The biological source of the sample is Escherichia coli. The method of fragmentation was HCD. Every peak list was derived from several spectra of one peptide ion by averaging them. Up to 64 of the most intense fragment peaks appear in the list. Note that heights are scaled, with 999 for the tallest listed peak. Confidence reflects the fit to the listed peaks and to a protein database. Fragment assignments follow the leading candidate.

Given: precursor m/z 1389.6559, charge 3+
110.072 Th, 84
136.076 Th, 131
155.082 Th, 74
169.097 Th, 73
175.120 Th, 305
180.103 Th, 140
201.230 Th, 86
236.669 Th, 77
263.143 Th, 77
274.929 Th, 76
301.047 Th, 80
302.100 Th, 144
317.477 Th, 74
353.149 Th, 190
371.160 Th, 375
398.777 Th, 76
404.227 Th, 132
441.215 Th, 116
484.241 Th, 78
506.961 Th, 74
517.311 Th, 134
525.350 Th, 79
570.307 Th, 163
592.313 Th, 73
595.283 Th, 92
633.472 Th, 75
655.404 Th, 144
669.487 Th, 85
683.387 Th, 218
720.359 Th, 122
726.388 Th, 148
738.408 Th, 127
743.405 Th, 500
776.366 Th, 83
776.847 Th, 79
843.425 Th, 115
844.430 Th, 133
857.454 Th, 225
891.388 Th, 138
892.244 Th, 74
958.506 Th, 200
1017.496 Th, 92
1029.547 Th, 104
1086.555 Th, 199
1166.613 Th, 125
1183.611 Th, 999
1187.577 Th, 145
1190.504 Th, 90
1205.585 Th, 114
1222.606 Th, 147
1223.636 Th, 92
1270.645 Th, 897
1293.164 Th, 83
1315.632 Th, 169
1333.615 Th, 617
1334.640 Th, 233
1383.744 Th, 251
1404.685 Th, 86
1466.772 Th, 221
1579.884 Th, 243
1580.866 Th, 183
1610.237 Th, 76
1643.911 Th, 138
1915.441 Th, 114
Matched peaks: y11+ = 1183.61, y12+ = 1270.65, y6+ = 743.41, int(PASD) = 371.16, y1+ = 175.12, y13+ = 1383.74, b12+ = 1334.64, y7+ = 857.45, y14-CH4SO+ = 1466.77, b6+ = 683.39, y8+ = 958.51, y10+ = 1086.56, b5+ = 570.31, y6-NH3+ = 726.39, b11-H2O+ = 1187.58, int(DEG) = 302.10, a6+ = 655.40, y4+ = 517.31, y3+ = 404.23, Y immonium = 136.08, y11-NH3+ = 1166.61, int(PGATN) = 441.22, b7+ = 843.43, b11+ = 1205.59, y9+ = 1029.55, b9+ = 1017.50, y22-NH3++ = 1223.64, H immonium = 110.07, int(PASDI) = 484.24, b2+ = 263.14, y30-H2O++ = 1610.24, int(PG) = 155.08, y11++ = 592.31, int(PA) = 169.10
Likeliest peptide: YVIGHLC[Carbamidomethyl]SSSTQ[Deamidated]PASDIYEDEGILM[Oxidation]ISPGATNPELTQR (0.90)
PTMs: carbamidomethylation on C7, deamidation on Q12 and oxidation on M25; Theoretical neutral mass: 4165.9460 Da; Share of listed intensity explained: 65%; Cleavages seen: 18 of 37; Order not fixed by the main ion series: Y1-V2, I3-H5, S10-T11, P13-M25, P33-E34, T36-Q37